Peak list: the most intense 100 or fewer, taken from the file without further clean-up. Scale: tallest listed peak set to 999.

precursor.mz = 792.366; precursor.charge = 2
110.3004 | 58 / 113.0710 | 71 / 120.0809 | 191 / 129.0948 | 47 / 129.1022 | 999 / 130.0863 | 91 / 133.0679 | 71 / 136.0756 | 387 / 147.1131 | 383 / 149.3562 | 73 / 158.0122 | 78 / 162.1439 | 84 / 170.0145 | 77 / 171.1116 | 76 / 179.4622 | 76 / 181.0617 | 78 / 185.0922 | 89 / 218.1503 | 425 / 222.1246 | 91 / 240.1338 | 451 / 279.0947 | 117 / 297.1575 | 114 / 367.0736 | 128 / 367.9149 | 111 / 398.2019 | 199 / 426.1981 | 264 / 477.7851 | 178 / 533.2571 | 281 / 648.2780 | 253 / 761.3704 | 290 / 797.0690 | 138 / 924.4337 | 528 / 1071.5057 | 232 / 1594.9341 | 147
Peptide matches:
1) [-17.0265]-QKGESFYLDADEAK [very high]
Theoretical neutral mass: 1582.7151 Da | Share of listed intensity explained: 75% | Backbone bonds with an ion: 10 of 13 | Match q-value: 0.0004 | Taxon: Synechococcus elongatus | Order not shown by the fragments: Q1-K2, A10-E12
Labelled peaks: 120.0809 [F immonium], 129.1022 [y1-H2O], 130.0863 [y1-NH3], 136.0756 [Y immonium], 147.1131 [y1], 218.1503 [y2], 222.1246 [b2-H2O], 240.1338 [b2], 297.1575 [b3], 398.2019 [a4], 426.1981 [b4], 533.2571 [y5], 648.2780 [y6], 761.3704 [y7], 924.4337 [y8], 1071.5057 [y9]

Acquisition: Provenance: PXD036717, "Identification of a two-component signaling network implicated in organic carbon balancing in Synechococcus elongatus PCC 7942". The sample was taken from Synechococcus elongatus PCC 7942 = FACHB-805. Sample conditions: strain: PCC 7942; material: cells; genotype: sucrose export strain (CscB-SPS); extract: streptavidin-enriched biotinylated proteins; comparison: CikB-APEX2 bait versus parent strain without fusion. Enzymatic digestion was performed using trypsin. Acquired on Q Exactive. Processing: isotope clusters collapsed and converted to charge 1; other peaks left as measured.